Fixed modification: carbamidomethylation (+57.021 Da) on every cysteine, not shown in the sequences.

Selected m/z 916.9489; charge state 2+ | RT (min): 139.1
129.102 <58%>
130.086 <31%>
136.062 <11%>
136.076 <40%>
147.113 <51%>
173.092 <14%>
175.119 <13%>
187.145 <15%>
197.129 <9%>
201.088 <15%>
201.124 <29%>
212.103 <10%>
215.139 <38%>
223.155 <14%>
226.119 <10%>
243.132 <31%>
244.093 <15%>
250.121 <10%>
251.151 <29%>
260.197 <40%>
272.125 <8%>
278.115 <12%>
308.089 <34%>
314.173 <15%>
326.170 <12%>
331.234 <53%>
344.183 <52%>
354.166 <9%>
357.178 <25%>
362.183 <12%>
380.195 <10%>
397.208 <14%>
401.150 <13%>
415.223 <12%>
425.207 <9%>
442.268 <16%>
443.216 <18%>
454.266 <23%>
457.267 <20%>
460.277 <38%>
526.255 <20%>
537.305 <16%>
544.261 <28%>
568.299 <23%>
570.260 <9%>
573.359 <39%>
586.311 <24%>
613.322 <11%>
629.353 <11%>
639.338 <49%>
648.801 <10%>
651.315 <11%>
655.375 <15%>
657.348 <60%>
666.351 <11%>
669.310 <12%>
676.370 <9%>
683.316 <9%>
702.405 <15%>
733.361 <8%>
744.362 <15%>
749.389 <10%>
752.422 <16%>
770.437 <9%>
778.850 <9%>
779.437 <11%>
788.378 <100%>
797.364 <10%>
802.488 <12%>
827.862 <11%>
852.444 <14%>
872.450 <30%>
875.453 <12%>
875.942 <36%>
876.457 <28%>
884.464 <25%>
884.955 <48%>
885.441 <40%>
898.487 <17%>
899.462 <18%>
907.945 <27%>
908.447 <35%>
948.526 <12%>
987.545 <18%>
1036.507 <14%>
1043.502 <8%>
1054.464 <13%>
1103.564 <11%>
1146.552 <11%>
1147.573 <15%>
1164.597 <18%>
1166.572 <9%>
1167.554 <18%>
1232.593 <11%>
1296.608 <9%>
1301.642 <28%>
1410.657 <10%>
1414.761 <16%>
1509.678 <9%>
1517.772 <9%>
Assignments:
m/z 129.10: y1-H2O
m/z 130.09: y1-NH3
m/z 136.08: Imm-Y
m/z 147.11: y1
m/z 173.09: a2
m/z 201.09: b2
m/z 260.20: y2
m/z 272.13: b3
m/z 357.18: int LEN
m/z 401.15: b4-H2O
m/z 537.31: y4
m/z 648.80: b11++
m/z 666.35: y5
m/z 669.31: b6
m/z 733.36: b7-CH4SO
m/z 778.85: b13-NH3++
m/z 779.44: y6
m/z 797.36: b7
m/z 884.96: p-CH4SO++
m/z 907.95: p-H2O++
m/z 908.45: p-NH3++
m/z 1054.46: b9
m/z 1147.57: y9-NH3
m/z 1164.60: y9
m/z 1167.55: b10
m/z 1232.59: b11-CH4SO
m/z 1296.61: b11
m/z 1301.64: y10
m/z 1410.66: b12
Sequence: EAAM(ox)LHQQELENYIK
Estimated probability: 0.99
Modified residues: oxidation on M4; Error: +3.2 ppm; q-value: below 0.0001; Protein match: Small ribosomal subunit protein mS26 (mrps26, Q6DH29); Species: Danio rerio; Observed mass: 1831.883 Da; Residues whose order the peaks leave open: E1-A2, M4-L5, Q8-E9

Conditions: Sampled organism(s): Danio rerio. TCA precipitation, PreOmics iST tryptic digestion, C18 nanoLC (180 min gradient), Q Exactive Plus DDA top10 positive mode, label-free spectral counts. Experimental condition: material: whole brain homogenate. Protein cleavage by trypsin.